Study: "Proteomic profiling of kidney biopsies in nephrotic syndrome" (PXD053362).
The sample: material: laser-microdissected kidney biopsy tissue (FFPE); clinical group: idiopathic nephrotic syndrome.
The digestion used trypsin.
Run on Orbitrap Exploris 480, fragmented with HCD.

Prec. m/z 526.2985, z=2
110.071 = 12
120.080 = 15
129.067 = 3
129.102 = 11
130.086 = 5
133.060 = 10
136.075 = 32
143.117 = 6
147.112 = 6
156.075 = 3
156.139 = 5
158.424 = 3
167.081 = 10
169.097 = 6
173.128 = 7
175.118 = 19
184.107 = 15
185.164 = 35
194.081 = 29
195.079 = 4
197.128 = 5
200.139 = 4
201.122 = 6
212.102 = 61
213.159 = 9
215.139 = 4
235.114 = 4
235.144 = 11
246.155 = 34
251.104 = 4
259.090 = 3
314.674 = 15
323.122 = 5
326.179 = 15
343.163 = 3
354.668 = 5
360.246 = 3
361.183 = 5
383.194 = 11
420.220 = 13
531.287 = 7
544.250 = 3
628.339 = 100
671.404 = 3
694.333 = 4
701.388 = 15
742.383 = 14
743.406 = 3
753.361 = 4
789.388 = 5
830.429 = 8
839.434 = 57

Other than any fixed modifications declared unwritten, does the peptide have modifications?
Modifications to report: none.

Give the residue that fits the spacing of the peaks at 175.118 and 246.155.
For a gap of 71.037, the match is alanine (A), with residue mass 71.037.

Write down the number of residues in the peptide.
The peptide is 10 residues long.

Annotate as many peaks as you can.
- y1, 175.118
- internal-PN-CO, 184.107
- a2, 185.164
- internal-PN, 212.102
- b2, 213.159
- y2, 246.155
- y6²⁺, 314.674
- y3, 361.183
- internal-PGLD, 383.194
- y8²⁺, 420.220
- y5, 531.287
- y6, 628.339
- y7, 742.383
- y8, 839.434

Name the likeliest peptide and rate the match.
- VLPNPGLDAR: 0.99

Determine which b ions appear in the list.
b2.